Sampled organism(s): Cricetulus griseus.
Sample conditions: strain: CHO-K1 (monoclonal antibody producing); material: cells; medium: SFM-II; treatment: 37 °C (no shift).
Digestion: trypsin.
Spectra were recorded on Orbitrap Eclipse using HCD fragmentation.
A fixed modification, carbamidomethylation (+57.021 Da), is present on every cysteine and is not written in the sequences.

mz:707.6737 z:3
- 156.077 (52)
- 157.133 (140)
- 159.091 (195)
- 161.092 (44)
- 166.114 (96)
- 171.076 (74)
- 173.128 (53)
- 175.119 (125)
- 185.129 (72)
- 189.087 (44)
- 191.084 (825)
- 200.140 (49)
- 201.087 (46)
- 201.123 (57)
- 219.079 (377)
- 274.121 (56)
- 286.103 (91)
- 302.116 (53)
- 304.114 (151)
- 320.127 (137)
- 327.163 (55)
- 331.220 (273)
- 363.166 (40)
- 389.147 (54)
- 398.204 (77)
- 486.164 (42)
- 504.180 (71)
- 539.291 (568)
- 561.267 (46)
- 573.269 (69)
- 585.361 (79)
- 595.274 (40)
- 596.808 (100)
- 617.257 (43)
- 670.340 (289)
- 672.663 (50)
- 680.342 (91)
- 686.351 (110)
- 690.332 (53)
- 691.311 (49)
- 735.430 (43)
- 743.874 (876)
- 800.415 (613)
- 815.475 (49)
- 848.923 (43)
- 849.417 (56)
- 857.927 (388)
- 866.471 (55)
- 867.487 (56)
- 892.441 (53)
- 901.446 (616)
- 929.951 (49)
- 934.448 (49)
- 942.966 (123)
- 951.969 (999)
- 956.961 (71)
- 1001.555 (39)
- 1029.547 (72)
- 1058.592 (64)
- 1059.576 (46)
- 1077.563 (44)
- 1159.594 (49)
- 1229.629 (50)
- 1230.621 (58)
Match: SMTSDIFFDNFIISGDRR - 99%
Modifications: none; Calculated monoisotopic mass: 2119.9997 Da; Mass error: -0.2 ppm; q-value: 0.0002; Specificity: one end was not made by the enzyme; Stretches of unproven order: S1-M2, N10-D16
Peak annotations: 161.092 = internal-TS-CO, 166.114 = y2²⁺, 171.076 = internal-TS-H2O, 173.128 = internal-IS-CO, 175.119 = y1, 189.087 = internal-TS, 191.084 = a2, 201.123 = internal-IS, 219.079 = b2, 286.103 = internal-TSD-H2O, 302.116 = b3-H2O, 304.114 = internal-TSD, 320.127 = b3, 331.220 = y2, 389.147 = b4-H2O, 504.180 = b5-H2O, 539.291 = y9²⁺, 573.269 = y5-NH3, 596.808 = y10²⁺, 617.257 = b6-H2O, 670.340 = y11²⁺, 686.351 = y6-NH3, 743.874 = y12²⁺, 800.415 = y13²⁺, 848.923 = y14-H2O²⁺, 849.417 = y14-NH3²⁺, 857.927 = y14²⁺, 892.441 = y15-H2O²⁺, 901.446 = y15²⁺, 942.966 = y16-H2O²⁺, 951.969 = y16²⁺, 1059.576 = y9-H2O